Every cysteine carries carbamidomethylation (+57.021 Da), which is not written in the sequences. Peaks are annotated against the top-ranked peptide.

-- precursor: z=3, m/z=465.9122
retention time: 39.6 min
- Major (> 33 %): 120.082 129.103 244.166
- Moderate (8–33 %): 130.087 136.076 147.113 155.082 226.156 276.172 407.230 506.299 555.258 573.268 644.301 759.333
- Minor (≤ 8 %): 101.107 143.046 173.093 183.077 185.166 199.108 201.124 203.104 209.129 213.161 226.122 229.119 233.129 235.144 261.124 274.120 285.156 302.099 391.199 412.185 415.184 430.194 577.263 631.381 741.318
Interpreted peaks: imm. K (101.107), imm. F (120.082), y1-H2O+ (129.103), y1-NH3+ (130.087), imm. Y (136.076), y1+ (147.113), a2+ (173.093), b2-H2O+ (183.077), IV-CO internal (185.166), DI-CO internal (201.124), IV internal (213.161), y2-H2O+ (226.156), DI internal (229.119), YP-CO internal (233.129), y2+ (244.166), YP internal (261.124), FK internal (276.172), DAD internal (302.099), FKD internal (391.199), y3+ (407.230), DADI internal (415.184), KDAD internal (430.194), y4+ (506.299), b5-H2O+ (573.268), b6-H2O+ (644.301), b7-H2O+ (759.333)
Peptide: EAFKDADIVYPK - 90%
Chemical formula: C65H98N14O20; Precursor error: +4.7 ppm; Backbone bonds with an ion: 4 of 11; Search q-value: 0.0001; Order not fixed by the main ion series: E1-I8

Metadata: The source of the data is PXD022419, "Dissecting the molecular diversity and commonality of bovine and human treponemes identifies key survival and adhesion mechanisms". Sample conditions: material: cell pellet. The digestion used trypsin. Instrument for these spectra: Q Exactive.